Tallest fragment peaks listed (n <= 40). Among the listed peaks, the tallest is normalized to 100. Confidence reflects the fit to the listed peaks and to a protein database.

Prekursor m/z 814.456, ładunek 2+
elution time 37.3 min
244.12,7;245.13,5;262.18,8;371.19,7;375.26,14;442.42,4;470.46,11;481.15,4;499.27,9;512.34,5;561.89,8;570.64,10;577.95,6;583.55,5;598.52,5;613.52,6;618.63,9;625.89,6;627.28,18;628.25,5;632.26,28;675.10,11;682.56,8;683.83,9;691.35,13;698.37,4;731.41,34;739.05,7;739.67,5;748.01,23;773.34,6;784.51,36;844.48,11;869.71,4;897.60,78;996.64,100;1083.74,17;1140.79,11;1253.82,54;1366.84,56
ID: LRDGQTLIVSGIIQD
Estimated confidence: very strong
Other contenders: none close
PTMs: none | Elemental formula: C70H122N20O24 | Matched intensity: 79% | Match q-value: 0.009 | From protein: Bifunctional pilus assembly protein PilQ/type II secretion pathway protein D (pilQ, A0A5M3T0T7) | Protein positions: 703-717 | Residues whose order the peaks leave open: L1-G4, Q5-L7
Peaks accounted for:
mz,ion
244.12,y2-H2O
262.18,y2
375.26,y3
442.42,b4
470.46,y4-H2O or y9-H2O++
561.89,b11-H2O++
618.63,b12-H2O++
632.26,y6
675.10,b13-H2O++
731.41,y7
748.01,b14++
784.51,b7
844.48,y8
869.71,a8
897.60,b8
996.64,b9
1083.74,b10
1140.79,b11
1253.82,b12
1366.84,b13

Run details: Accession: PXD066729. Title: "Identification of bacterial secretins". The study identifies the proteins forming slime-secreting nozzle structures in gliding myxobacteria and cyanobacteria. Nozzle-enriched fractions from cell envelopes of Myxococcus xanthus and several filamentous cyanobacteria were purified by density gradients and analysed by mass spectrometry to identify PilQ/GspD family secretins. Sample conditions: organism: Limnospira platensis (Arthrospira platensis); material: cell envelope. Enzyme: trypsin. Acquired on LTQ Orbitrap Elite with CID. Fragment m/z values are accurate only to about 0.5.